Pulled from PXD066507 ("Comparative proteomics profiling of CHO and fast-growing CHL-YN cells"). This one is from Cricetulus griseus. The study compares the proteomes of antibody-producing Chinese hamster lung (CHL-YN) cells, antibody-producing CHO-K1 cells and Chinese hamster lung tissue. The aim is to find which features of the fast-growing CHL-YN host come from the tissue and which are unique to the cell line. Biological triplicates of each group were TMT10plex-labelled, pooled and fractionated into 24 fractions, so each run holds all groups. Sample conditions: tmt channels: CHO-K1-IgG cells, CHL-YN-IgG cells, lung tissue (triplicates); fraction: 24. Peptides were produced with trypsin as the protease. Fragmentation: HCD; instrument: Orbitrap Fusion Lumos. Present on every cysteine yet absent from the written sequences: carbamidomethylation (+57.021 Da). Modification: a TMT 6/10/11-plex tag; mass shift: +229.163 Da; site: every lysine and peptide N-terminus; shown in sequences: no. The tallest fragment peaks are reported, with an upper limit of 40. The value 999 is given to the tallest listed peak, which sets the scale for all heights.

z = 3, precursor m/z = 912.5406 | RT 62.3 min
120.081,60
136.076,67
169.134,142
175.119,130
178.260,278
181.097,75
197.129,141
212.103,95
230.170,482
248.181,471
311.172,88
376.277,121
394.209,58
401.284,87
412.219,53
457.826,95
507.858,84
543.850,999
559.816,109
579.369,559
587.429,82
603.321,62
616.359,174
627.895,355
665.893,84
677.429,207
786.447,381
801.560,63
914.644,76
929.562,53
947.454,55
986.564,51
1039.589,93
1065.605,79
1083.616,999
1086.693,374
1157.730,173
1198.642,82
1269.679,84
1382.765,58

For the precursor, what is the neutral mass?
(m/z − 1.00728) × 3 = 2734.600 Da.

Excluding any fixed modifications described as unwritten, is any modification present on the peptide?
No, none.

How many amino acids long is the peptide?
It has 22 residues.

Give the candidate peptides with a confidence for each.
KTLLGDAPVIADPTVPNVTVTR
ID confidence: 0.99

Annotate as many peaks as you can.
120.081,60 n/a
136.076,67 n/a
169.134,142 internal PV-CO
175.119,130 y1
178.260,278 n/a
181.097,75 n/a
197.129,141 internal PV
212.103,95 internal PN
230.170,482 whole tag
248.181,471 n/a
311.172,88 internal VPN
376.277,121 n/a
394.209,58 n/a
401.284,87 b3(2+)
412.219,53 internal TVPN
457.826,95 b4(2+)
507.858,84 n/a
543.850,999 b6(2+)
559.816,109 n/a
579.369,559 b7(2+)
587.429,82 b1
603.321,62 n/a
616.359,174 n/a
627.895,355 b8(2+)
665.893,84 n/a
677.429,207 b9(2+)
786.447,381 y7
801.560,63 b3
914.644,76 b4
929.562,53 n/a
947.454,55 n/a
986.564,51 y9
1039.589,93 n/a
1065.605,79 y10-H2O
1083.616,999 y10
1086.693,374 b6
1157.730,173 b7
1198.642,82 y11
1269.679,84 y12
1382.765,58 y13

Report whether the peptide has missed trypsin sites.
1, located after K1.